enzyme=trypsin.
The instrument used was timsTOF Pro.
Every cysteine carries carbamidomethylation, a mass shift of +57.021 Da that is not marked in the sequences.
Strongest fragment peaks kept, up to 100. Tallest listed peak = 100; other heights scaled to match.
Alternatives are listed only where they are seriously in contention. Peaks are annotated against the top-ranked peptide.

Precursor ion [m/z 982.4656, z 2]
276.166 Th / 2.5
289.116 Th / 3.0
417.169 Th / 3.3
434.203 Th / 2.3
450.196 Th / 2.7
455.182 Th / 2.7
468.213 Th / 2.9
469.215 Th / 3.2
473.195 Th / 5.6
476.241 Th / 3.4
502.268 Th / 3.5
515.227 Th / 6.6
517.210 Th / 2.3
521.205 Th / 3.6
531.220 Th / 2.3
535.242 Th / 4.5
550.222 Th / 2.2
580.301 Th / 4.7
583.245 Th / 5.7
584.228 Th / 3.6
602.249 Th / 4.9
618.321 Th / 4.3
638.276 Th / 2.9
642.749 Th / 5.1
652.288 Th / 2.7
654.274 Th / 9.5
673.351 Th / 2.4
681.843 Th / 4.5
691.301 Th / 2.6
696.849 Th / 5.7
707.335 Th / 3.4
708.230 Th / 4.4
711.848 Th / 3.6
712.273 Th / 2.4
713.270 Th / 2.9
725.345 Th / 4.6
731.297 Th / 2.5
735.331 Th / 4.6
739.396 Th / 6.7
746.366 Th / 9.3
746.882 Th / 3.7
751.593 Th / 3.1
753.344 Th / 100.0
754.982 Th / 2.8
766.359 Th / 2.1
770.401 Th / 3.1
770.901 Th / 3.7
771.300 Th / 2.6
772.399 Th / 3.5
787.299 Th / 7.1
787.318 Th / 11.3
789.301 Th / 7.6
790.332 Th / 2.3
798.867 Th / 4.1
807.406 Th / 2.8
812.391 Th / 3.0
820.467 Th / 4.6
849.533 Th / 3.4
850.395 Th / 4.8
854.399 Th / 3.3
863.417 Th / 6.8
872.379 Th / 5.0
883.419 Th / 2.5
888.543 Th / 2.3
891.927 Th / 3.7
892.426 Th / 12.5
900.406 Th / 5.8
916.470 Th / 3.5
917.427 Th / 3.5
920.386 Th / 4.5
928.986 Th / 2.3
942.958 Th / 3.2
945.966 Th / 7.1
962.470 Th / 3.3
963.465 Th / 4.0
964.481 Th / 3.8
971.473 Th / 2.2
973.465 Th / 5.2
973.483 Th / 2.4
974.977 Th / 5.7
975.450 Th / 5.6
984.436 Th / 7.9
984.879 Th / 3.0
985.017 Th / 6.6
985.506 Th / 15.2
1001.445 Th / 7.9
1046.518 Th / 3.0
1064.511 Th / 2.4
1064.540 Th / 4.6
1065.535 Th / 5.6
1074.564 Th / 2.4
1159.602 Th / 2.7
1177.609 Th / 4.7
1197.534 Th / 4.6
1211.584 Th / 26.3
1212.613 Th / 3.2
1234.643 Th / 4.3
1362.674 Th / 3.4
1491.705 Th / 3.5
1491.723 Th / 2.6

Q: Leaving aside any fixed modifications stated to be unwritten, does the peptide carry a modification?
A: None.

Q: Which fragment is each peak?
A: 450.20 (b4-H2O), 455.18 (y4-H2O), 468.21 (b4), 473.20 (y4), 580.30 (b11-H2O 2+), 583.25 (b5), 584.23 (y5-H2O), 602.25 (y5), 654.27 (b6), 681.84 (b13 2+), 712.27 (y6-H2O), 713.27 (y6-NH3), 725.35 (a7), 735.33 (b7-H2O), 746.37 (b14 2+), 753.34 (b7), 787.32 (y7), 850.40 (b8), 854.40 (b16-H2O 2+), 863.42 (b16 2+), 883.42 (b17-NH3 2+), 891.93 (b17 2+), 900.41 (y8), 963.47 (b9), 973.47 (prec-H2O 2+), 984.44 (y9-NH3), 1001.45 (y9), 1046.52 (b10-H2O), 1064.54 (b10), 1065.54 (b10 isotope), 1159.60 (b11-H2O), 1177.61 (b11), 1211.58 (y11), 1234.64 (b12), 1362.67 (b13), 1491.72 (b14)

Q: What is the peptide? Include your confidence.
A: THTQDAVPLTLGQEFSGY (confidence 0.99)

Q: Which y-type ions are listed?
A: y4, y5, y7, y8, y9 and y11.

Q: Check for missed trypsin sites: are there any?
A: No missed cleavages.

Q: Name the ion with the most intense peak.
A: The peak at m/z 753.344 is the ion b7, which here means the first 7 residues (THTQDAV), charge 1+.

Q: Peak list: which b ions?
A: b4, b5, b6, b7, b8, b9, b10, b11, b12, b13, b14, b16 and b17.